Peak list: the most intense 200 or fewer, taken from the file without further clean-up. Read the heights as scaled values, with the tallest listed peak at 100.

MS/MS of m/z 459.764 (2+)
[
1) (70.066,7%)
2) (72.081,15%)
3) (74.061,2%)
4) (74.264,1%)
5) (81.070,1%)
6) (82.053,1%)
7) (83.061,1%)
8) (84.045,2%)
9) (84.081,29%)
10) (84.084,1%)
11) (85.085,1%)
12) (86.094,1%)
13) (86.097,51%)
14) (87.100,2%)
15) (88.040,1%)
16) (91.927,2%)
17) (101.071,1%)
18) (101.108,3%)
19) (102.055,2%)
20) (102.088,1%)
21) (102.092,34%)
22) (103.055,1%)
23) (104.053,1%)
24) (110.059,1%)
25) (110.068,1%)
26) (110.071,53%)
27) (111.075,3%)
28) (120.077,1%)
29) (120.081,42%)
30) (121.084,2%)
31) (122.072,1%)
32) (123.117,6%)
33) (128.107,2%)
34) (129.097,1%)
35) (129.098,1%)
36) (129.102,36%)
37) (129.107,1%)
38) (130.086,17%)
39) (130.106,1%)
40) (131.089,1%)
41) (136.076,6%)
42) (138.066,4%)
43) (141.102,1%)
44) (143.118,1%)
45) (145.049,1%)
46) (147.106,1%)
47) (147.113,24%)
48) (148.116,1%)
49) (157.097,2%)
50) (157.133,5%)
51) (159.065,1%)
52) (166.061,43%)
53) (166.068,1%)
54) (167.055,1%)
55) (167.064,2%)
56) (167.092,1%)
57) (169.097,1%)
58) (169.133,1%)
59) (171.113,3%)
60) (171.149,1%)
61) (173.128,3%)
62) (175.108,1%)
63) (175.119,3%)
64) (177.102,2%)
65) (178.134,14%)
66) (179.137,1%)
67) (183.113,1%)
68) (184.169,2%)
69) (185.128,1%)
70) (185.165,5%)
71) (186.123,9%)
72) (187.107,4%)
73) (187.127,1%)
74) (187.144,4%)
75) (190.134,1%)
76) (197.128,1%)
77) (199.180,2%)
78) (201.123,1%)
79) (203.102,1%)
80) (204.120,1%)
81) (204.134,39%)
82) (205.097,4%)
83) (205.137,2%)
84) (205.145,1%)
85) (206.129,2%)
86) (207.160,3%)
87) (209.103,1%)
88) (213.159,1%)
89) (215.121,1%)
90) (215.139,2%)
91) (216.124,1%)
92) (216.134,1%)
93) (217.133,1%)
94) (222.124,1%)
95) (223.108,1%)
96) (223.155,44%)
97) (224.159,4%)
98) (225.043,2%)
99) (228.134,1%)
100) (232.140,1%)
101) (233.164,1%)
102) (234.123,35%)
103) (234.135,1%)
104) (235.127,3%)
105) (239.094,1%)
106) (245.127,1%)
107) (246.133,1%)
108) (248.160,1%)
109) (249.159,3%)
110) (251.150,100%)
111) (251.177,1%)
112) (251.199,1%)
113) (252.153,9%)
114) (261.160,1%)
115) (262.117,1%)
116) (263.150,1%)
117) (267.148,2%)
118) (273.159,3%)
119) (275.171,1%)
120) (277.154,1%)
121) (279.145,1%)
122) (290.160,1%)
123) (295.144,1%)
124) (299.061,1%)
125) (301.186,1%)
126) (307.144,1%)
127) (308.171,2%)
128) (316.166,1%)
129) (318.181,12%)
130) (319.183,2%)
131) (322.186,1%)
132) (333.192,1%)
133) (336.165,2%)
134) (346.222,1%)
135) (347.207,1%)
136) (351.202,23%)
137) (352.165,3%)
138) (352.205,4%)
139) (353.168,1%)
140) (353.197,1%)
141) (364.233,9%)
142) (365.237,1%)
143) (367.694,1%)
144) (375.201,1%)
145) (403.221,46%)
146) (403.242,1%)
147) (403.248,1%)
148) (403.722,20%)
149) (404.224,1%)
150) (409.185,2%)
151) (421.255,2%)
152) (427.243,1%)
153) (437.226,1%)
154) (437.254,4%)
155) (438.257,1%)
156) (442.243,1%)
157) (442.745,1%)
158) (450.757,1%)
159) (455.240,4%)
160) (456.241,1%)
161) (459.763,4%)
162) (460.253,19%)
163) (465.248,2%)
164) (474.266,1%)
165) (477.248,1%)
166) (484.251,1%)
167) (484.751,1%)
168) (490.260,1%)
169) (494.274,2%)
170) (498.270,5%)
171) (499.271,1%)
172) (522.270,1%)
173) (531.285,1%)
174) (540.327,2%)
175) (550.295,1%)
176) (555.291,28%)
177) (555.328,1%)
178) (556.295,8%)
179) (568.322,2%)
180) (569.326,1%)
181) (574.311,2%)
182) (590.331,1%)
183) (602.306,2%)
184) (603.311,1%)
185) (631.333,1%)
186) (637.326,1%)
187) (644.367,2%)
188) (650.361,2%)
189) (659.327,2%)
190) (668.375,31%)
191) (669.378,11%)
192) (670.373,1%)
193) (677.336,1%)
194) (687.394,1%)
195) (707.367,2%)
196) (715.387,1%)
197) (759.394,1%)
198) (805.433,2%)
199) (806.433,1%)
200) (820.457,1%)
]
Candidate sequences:
#1 LHIGFFGK [very strong]
Mods: none; Molecular formula: C46H67N11O9; Calculated monoisotopic mass: 917.5123 Da; Share of listed intensity explained: 69%; Backbone bonds with an ion: 7 of 7; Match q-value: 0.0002; Organism: Acetivibrio thermocellus; Neutral mass: 917.513 Da
Peaks accounted for: imm K-NH3 (84.081); imm K-NH3 isotope (85.085); imm L/I (86.097); imm L/I isotope (87.100); imm K (101.108); imm H (110.071); imm H isotope (111.075); imm F (120.081); imm F isotope (121.084); y1-H2O (129.102); y1-NH3 (130.086); y1-H2O isotope (130.106); y1-NH3 isotope (131.089); int IG-CO (143.118); y1 (147.113); y1 isotope (148.116); int IG (171.113); int GF-CO (177.102); y2-H2O (186.123); y2-NH3 (187.107); y2-H2O isotope (187.127); y2 (204.134); int GF (205.097); y2 isotope (205.137); a2 (223.155); a2 isotope (224.159); b2 (251.150); b2 isotope (252.153); int FF-CO (267.148); int FF (295.144); int HIG (308.171); int IGF (318.181); int IGF isotope (319.183); y3-H2O (333.192); b3-H2O (346.222); y3 (351.202); int GFF (352.165); y3 isotope (352.205); int GFF isotope (353.168); b3 (364.233); b3 isotope (365.237); y7(2+) (403.221); b4-H2O (403.242); y7(2+) isotope (403.722); y7(2+) 2nd isotope (404.224); int GFFG (409.185); b4 (421.255); precursor-H2O(2+) (450.757); int HIGF (455.240); int HIGF isotope (456.241); precursor(2+) (459.763); int IGFF (465.248); y4 (498.270); y4 isotope (499.271); a5 (540.327); y5 (555.291); y5 isotope (556.295); b5 (568.322); b5 isotope (569.326); y6 (668.375); y6 isotope (669.378); a6 (687.394); b6 (715.387); y7 (805.433); y7 isotope (806.433)

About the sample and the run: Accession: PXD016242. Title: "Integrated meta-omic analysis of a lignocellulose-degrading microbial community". Proteolysis: trypsin. Spectra were acquired by HCD fragmentation; the instrument was Q Exactive.